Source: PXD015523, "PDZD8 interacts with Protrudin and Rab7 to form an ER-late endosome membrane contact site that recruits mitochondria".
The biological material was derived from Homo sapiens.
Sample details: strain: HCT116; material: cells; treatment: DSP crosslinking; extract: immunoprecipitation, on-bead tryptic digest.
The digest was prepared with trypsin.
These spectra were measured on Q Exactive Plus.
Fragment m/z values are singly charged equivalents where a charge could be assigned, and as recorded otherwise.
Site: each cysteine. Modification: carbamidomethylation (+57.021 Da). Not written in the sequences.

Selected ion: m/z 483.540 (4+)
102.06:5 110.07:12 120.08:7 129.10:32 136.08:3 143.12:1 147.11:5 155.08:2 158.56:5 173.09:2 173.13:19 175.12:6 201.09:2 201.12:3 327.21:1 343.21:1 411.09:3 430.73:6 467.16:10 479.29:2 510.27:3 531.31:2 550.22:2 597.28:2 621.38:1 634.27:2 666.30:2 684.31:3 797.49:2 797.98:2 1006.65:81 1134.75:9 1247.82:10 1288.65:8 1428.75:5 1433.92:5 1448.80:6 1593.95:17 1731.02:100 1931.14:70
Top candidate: SLHCSVLKPLRPILAAR
ID confidence: high
Could also be: -
Mods: only the fixed ones
Calculated monoisotopic mass: 1930.1299 Da
Bonds covered: 7 of 16
Organism: Homo sapiens
Measured neutral mass: 1930.131 Da
Matched peaks: 175.12 = y1, 1006.65 = y9, 1134.75 = y10, 1247.82 = y11, 1433.92 = y13, 1593.95 = y14, 1731.02 = y15, 201.12 = b2, 684.31 = b6, 666.30 = b6-H2O, 173.13 = a2, 479.29 = precursor-NH3 4+, 1931.14 = precursor, 110.07 = immonium H